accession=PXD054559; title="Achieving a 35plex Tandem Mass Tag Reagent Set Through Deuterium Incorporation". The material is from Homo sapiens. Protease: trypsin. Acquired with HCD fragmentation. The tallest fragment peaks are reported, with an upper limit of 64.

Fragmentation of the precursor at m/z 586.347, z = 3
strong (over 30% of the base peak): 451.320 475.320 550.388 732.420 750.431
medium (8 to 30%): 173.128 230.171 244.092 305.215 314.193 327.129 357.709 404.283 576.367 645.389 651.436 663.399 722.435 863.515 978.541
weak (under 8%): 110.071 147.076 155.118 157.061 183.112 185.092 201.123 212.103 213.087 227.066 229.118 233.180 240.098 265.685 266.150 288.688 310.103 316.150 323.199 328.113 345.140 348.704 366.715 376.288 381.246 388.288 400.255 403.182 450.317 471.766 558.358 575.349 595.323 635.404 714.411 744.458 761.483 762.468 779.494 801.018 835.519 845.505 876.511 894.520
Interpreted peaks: y1 +K[TMTpro] at 451.320, y2 +V at 550.388, y3 +T at 651.436, y4 +Q at 779.494, y5 +D at 894.520, b1 +[TMTpro]-V at 404.283, b2 +A at 475.320, b3 +T at 576.367, b4 +S at 663.399, b5 +S at 750.431, b6 +L at 863.515, b7 +D at 978.541, y4-H2O at 761.483, y4-NH3 at 762.468, y4-H2O++ at 381.246, y5-H2O at 876.511, b3-H2O at 558.358, b4-H2O at 645.389, b5-H2O at 732.420, b6-H2O at 845.505, a1 at 376.288, a4 at 635.404, a5 at 722.435, a6 at 835.519, internal-SL-CO at 173.128, internal-SL-H2O at 183.112, internal-SL at 201.123, internal-LD at 229.118, internal-DQ at 244.092, internal-SLD at 316.150, internal-DQT-H2O at 327.129, internal-DQT at 345.140, internal-SSLD at 403.182, tag ion at 305.215
Shortlist:
1. [TMTpro]-VATSSLDQTVK[TMTpro], 99%
Modifications: a TMTpro tag on the N-terminus and a TMTpro tag on K11
Molecular formula: C64[13C]14H135N15[15N]4O25
Calculated mass: 1756.0228 Da
Cleavages seen: 10 of 10
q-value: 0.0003
Protein match: WD repeat-containing protein 18 (WDR18, Q9BV38)
Location: 189-199
Organism: Homo sapiens
Measured neutral mass: 1756.019 Da
Order taken from the database: none